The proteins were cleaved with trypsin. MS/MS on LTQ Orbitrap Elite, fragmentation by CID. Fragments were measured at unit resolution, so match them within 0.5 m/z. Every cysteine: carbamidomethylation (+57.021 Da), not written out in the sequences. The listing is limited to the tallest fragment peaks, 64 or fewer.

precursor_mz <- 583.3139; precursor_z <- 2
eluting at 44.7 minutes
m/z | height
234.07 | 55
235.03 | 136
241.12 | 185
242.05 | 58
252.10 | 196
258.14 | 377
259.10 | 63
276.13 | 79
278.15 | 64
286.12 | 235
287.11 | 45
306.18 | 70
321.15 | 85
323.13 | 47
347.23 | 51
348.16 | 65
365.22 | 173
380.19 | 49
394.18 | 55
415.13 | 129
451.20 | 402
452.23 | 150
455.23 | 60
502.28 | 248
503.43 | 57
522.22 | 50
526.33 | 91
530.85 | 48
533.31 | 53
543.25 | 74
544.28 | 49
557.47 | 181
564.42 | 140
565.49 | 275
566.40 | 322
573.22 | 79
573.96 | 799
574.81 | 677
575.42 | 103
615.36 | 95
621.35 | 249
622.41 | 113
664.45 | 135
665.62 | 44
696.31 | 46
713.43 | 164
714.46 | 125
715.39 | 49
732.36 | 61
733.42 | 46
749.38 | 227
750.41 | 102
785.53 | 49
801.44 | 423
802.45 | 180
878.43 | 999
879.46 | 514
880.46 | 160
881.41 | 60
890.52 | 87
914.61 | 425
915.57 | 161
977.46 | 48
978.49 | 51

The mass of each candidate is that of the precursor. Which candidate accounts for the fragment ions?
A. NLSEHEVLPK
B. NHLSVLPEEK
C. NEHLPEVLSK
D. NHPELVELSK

B - NHLSVLPEEK. Matches among the b and y ions: 1 for A, 12 for B, 5 for C and 6 for D.

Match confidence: 99%
Assigned peaks: y2 (276.13), y4 (502.28), y5 (615.36), y6 (714.46), y7 (801.44), y8 (914.61), y9(2+) (526.33), b2 (252.10), b3 (365.22), b4 (452.23), b6 (664.45), b8 (890.52), y2-18 (258.14), y6-18 (696.31), b2-18 (234.07), b2-17 (235.03), b3-18 (347.23), b3-17 (348.16), b5-18 (533.31), precursor-18(2+) (573.96), y4 13C (503.43), b6 13C (665.62), y6 13C (715.39), y7 13C (802.45), y8 13C (915.57)